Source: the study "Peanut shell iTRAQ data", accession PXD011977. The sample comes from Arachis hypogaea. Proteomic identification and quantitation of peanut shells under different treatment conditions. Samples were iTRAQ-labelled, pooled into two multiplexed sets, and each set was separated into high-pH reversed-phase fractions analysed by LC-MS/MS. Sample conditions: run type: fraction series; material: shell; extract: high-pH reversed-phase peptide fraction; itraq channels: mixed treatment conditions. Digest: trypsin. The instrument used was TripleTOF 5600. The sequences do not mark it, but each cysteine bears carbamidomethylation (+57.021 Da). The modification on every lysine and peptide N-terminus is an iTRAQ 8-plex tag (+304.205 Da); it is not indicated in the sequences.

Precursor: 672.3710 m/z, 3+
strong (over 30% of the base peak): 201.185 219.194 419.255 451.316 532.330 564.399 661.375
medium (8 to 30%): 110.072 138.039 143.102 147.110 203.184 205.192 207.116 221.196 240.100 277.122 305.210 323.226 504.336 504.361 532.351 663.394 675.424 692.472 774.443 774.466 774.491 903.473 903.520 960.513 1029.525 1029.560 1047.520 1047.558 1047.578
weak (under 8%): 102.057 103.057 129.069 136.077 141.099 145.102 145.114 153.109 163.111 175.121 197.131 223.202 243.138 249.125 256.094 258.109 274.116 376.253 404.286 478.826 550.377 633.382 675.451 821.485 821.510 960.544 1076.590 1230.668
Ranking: {"NIELEGSFEQIK": "very high, 99%"}
Molecular formula: C76[13C]14H147N21[15N]2O28 | Mass error: -14.1 ppm | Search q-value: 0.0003 | Measured neutral mass: 2014.091 Da
Ion assignments: 240.100 internal EQ-18, 258.109 internal EQ, 305.210 cleaved tag, 419.255 b1, 451.316 y1, 504.336 a2, 532.330 b2, 564.399 y2, 633.382 a3, 661.375 b3, 675.424 y3-17, 692.472 y3, 774.466 b4, 821.510 y4, 903.520 b5, 960.544 b6, 1029.560 b7-18, 1047.558 b7